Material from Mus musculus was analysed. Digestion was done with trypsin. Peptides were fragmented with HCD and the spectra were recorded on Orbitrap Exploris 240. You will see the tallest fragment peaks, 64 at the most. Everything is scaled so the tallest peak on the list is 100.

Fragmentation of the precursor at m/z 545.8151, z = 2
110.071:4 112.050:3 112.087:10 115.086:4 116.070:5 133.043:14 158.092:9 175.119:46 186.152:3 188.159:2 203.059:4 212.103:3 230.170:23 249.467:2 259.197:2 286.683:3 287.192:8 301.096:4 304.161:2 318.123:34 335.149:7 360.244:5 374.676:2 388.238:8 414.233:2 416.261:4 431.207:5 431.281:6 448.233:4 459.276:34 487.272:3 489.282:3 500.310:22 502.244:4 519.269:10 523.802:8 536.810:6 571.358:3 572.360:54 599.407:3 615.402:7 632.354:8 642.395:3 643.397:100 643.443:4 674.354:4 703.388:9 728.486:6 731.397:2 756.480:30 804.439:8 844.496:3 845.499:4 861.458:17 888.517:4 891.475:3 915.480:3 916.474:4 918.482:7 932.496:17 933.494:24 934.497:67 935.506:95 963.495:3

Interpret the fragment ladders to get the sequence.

Neutral mass 1089.616 Da (precursor m/z 545.8151, 2+).

Start at 19.018 (water plus a proton) and follow the y series from the C-terminus:
y1 175.119: +156.101 = R
y2 335.149: +160.030 = C(+57.02)
y3 448.233: +113.084 = L/I
y4 519.269: +71.036 = A
y5 632.354: +113.085 = L/I
y6 703.388: +71.034 = A
y7 804.439: +101.051 = T
What is left from the last y ion to MH+: 286.18 = G with the terminal +229.16

From the N-terminus, the b series, with one proton (1.007) as its origin:
b1 287.192: +286.185 = G with the terminal +229.16
b2 388.238: +101.046 = T
b3 459.276: +71.038 = A
b4 572.360: +113.084 = L/I
b5 643.397: +71.037 = A
b6 756.480: +113.083 = L/I
(MH+ - H2O) less the final b ion: 316.13 = tentatively C(+57.02) + R, order unknown

The assignment is [TMT6plex]-GTAIAIC[Carbamidomethyl]R, and calculation gives its mass as 1089.617 Da. The ladders do not distinguish L from I.

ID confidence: 0.99
Peak identities:
175.119	y1
335.149	y2
448.233	y3
519.269	y4
632.354	y5
703.388	y6
804.439	y7
287.192	b1
388.238	b2
459.276	b3
572.360	b4
643.397	b5
756.480	b6
158.092	y1-NH3
318.123	y2-NH3
431.207	y3-NH3
502.244	y4-NH3
259.197	a1
360.244	a2
431.281	a3
615.402	a5
728.486	a6
536.810	prec-H2O++
112.087	imm(R-NH3)
133.043	imm(C(cam))
230.170	intact tag